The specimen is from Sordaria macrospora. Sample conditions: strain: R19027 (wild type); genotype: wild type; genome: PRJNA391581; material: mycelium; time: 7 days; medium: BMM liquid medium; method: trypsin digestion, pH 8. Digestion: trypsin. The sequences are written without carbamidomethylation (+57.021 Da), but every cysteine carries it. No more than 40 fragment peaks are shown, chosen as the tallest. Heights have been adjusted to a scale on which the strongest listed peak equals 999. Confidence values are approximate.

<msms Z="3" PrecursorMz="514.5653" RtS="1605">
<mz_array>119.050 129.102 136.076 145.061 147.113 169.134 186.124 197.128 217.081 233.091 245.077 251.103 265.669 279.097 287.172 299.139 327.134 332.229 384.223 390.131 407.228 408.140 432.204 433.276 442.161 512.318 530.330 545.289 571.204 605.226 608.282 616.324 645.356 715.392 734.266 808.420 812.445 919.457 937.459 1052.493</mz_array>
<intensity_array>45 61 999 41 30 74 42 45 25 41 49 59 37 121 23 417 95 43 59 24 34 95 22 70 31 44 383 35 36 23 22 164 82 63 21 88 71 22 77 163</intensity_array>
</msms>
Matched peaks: 147.113 is y1, 332.229 is y3, 433.276 is y4, 530.330 is y5, 265.669 is y5²⁺, 645.356 is y6, 808.420 is y7, 937.459 is y8, 1052.493 is y9, 608.282 is y10²⁺, 327.134 is b2, 605.226 is b4, 734.266 is b5, 129.102 is y1-H2O, 512.318 is y5-H2O, 919.457 is y8-H2O, 299.139 is a2, 186.124 is int. GK, 217.081 is int. DE-CO, 245.077 is int. DE, 251.103 is int. YD-CO, 279.097 is int. YD, 287.172 is int. TGK, 384.223 is int. PTGK, 390.131 is int. YDE-H2O, 408.140 is int. YDE, 442.161 is int. YYD, 571.204 is int. YYDE, 136.076 is immonium Y
Proposed peptides:
1) YYYDEYDPTGKK 0.99
Monoisotopic mass: 1540.6722 Da | Error: +1.2 ppm | Explained intensity: 84% | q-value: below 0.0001 | From protein: Calpain catalytic domain-containing protein (SMACR_04079, A0A8S8ZMG9) | Organism: Sordaria macrospora | Residues the ladder does not order: G10-K11
Probably mixed in: SGAPVALCPR, 2+, precursor 514.27. Ions: 145.061 is b2, 432.204 is y3, 545.289 is y4, 616.324 is y5, 715.392 is y6, 812.445 is y7